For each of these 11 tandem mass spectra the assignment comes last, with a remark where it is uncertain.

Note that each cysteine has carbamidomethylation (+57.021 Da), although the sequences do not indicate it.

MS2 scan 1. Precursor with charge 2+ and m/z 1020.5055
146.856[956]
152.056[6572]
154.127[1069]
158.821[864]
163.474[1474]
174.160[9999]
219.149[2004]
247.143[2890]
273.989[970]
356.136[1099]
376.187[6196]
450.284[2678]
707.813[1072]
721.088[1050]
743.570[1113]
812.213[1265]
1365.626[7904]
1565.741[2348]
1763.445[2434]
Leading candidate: VFEVSLGDLNNSEADFRK
Posterior probability: 90%
Competing matches: none found
Molecular formula: C89H138N24O31 | Cleavages seen: 5 of 17 | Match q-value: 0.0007
Interpreted peaks:
- y3+, 450.284
- y12+, 1365.626
- y14+, 1565.741
- b2+, 247.143
- b3+, 376.187
- a2+, 219.149

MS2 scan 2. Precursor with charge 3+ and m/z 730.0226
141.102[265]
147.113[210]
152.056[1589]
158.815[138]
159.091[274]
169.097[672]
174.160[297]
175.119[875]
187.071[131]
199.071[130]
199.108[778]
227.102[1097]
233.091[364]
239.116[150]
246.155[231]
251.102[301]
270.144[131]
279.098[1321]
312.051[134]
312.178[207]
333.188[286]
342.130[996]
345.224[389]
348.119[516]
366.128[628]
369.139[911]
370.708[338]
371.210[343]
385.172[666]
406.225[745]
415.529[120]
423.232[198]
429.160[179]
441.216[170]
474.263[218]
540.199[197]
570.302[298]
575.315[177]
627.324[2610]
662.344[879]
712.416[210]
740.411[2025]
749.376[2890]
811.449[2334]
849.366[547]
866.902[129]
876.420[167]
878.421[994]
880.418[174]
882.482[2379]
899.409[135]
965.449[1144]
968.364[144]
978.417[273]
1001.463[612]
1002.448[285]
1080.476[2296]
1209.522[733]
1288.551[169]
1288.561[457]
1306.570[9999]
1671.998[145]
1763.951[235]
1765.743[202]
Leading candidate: HTALFGIAAPEDSESSTEVAR
Posterior probability: 99%
Competing matches: none found
Molecular formula: C93H146N26O35 | Cleavages seen: 18 of 20 | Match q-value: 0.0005
Interpreted peaks:
- y1+, 175.119
- y2+, 246.155
- y3+, 345.224
- y4+, 474.263
- y5+, 575.315
- y6+, 662.344
- y7+, 749.376
- y8+, 878.421
- y9+, 965.449
- y10+, 1080.476
- y11+, 1209.522
- y12+, 1306.570
- b2+, 239.116
- b4+, 423.232
- b5+, 570.302
- b6+, 627.324
- b7+, 740.411
- b7++, 370.708
- b8+, 811.449
- b8++, 406.225
- b9+, 882.482
- y12-H2O+, 1288.561
- a7+, 712.416
- internal-AP-CO, 141.102
- internal-AP, 169.097
- internal-PE-CO, 199.108
- internal-PE, 227.102
- internal-PED, 342.130
- internal-PEDS, 429.160

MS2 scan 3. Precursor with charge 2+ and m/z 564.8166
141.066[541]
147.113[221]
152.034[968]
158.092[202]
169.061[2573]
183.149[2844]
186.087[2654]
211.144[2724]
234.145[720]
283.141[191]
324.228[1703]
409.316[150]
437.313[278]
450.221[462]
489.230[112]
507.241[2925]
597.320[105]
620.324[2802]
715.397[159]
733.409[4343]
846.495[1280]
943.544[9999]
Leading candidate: GQPLLIGSESK
Posterior probability: 99%
Competing matches: none found
Molecular formula: C49H85N13O17 | Cleavages seen: 8 of 10 | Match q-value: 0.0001
Interpreted peaks:
- y1+, 147.113
- y2+, 234.145
- y4+, 450.221
- y5+, 507.241
- y6+, 620.324
- y7+, 733.409
- y8+, 846.495
- y9+, 943.544
- b2+, 186.087
- b3+, 283.141
- y5-H2O+, 489.230
- y7-H2O+, 715.397
- b2-NH3+, 169.061
- a2+, 158.092
- internal-PL-CO, 183.149
- internal-PL, 211.144
- internal-PLL, 324.228
- internal-PLLI, 437.313

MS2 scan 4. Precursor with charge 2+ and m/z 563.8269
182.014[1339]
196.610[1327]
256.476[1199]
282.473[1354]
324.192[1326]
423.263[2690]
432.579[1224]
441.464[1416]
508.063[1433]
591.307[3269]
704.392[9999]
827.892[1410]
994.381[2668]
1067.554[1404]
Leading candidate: [-17.0265]-QVLVLITSDR
Posterior probability: 90%
Competing matches: none found
Molecular formula: C50H87N13O16 | Cleavages seen: 3 of 9 | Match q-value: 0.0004
Interpreted peaks:
- y5+, 591.307
- y6+, 704.392
- b3+, 324.192
- b4+, 423.263

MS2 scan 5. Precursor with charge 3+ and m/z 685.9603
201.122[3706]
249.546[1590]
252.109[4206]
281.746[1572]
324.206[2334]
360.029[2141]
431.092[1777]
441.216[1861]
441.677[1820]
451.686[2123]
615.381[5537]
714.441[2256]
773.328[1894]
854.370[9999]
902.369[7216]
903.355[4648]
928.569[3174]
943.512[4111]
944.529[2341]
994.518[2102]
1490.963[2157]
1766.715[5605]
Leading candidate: EDSLDDLDADLGDEYGWK
Posterior probability: 60%
Competing matches: something unlisted (40%)
Interpreted peaks:
- y7+, 854.370
- b8+, 903.355

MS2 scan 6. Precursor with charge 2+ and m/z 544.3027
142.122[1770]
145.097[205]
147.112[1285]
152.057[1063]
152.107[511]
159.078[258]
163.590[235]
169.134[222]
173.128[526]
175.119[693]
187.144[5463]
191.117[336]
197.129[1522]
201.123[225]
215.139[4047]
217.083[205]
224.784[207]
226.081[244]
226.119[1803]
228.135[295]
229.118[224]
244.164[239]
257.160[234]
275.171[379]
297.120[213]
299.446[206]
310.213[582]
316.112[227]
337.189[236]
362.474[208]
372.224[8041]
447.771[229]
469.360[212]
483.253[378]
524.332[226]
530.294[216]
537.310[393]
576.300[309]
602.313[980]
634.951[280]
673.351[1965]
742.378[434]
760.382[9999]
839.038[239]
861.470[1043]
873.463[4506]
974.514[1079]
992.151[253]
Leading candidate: LTISATEPQK
Posterior probability: 99%
Competing matches: none found
Molecular formula: C47H82N12O17 | Cleavages seen: 8 of 9 | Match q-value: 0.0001
Interpreted peaks:
- y1+, 147.112
- y2+, 275.171
- y3+, 372.224
- y5+, 602.313
- y6+, 673.351
- y7+, 760.382
- y8+, 873.463
- y9+, 974.514
- b2+, 215.139
- y2-H2O+, 257.160
- y4-H2O+, 483.253
- y7-H2O+, 742.378
- b2-H2O+, 197.129
- b3-H2O+, 310.213
- a2+, 187.144
- internal-SA, 159.078
- internal-IS-CO, 173.128
- internal-IS, 201.123
- internal-PQ, 226.119

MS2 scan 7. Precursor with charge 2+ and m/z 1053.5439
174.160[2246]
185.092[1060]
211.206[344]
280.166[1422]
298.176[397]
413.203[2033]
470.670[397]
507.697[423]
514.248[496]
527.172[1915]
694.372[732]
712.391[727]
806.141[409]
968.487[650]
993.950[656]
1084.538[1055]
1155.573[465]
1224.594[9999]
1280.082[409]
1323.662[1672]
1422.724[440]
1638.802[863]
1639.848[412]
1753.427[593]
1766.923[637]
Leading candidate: AVPSLDTVVPLESTAAYNMK
Posterior probability: 90%
Competing matches: none found
Molecular formula: C93H152N22O31S | Cleavages seen: 5 of 19 | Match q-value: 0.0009
Interpreted peaks:
- y11+, 1224.594
- y12+, 1323.662
- y13+, 1422.724
- y15+, 1638.802
- y18++, 968.487
- internal-PS, 185.092
- internal-PSL-H2O, 280.166
- internal-PSL, 298.176
- internal-PSLD, 413.203
- internal-PSLDT, 514.248

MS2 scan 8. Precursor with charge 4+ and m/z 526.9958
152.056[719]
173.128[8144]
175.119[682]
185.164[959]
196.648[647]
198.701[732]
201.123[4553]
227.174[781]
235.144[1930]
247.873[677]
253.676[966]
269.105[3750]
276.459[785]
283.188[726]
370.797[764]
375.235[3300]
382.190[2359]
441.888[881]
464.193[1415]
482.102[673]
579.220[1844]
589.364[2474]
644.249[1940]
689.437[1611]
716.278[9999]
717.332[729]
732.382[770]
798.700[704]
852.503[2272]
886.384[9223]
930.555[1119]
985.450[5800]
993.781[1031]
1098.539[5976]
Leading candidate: MHLM[+15.9949]DYSLLVGIHDCER
Posterior probability: 99%
Competing matches: none found
Molecular formula: C89H141N25O28S3 | Cleavages seen: 10 of 16 | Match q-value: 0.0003
Interpreted peaks:
- y1+, 175.119
- y3+, 464.193
- y4+, 579.220
- y5+, 716.278
- y7+, 886.384
- y8+, 985.450
- y9+, 1098.539
- b2+, 269.105
- b3+, 382.190
- b5+, 644.249
- internal-SL-CO, 173.128
- internal-SL, 201.123
- internal-LL, 227.174

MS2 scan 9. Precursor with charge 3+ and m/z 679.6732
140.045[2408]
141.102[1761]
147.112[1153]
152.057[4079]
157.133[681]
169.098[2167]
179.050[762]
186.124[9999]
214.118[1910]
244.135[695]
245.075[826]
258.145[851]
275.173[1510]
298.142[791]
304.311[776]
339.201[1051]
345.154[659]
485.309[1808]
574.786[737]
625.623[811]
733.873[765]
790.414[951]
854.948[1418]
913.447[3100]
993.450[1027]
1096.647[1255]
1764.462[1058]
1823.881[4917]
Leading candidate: NVDELTDNRFSNFPLQK
Posterior probability: 90%
Competing matches: none found
Molecular formula: C89H137N25O30 | Cleavages seen: 7 of 16 | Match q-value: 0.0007
Interpreted peaks:
- y1+, 147.112
- y2+, 275.173
- y4+, 485.309
- y12++, 733.873
- y13++, 790.414
- y14++, 854.948
- y15+, 1823.881
- b2+, 214.118
- y2-NH3+, 258.145
- a2+, 186.124
- internal-DE, 245.075
- internal-PLQ, 339.201

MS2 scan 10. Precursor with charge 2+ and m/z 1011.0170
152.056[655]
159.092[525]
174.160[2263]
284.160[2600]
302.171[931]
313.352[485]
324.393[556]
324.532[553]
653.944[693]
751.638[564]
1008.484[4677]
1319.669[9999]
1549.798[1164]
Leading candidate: STLVATEPITPSFECLQK
Posterior probability: 60%
Competing matches: something unlisted (40%)
Interpreted peaks:
- y8+, 1008.484
- y11+, 1319.669
- b3+, 302.171
- b3-H2O+, 284.160

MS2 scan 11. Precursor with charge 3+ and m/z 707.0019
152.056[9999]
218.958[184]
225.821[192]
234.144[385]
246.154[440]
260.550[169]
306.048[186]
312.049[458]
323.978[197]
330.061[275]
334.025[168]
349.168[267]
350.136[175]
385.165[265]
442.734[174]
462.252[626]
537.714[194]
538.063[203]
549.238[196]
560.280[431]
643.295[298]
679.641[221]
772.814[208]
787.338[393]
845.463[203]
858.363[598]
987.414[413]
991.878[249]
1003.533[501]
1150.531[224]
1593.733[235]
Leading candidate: REGGDGASGAEEGTAQALLDSK
Posterior probability: 90%
Competing matches: none found
Molecular formula: C84H139N27O37 | Cleavages seen: 9 of 21 | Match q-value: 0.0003
Interpreted peaks:
- y2+, 234.144
- y3+, 349.168
- y4+, 462.252
- y8+, 845.463
- y10+, 1003.533
- b9+, 787.338
- b10+, 858.363
- b11+, 987.414
- b17++, 772.814
- b9-H2O++, 385.165

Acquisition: Derived from Caenorhabditis elegans. The proteins were cleaved with trypsin. Instrument of acquisition: Q Exactive. The peak lists were processed by MaxQuant, which moves fragments of known charge to their 1+ m/z.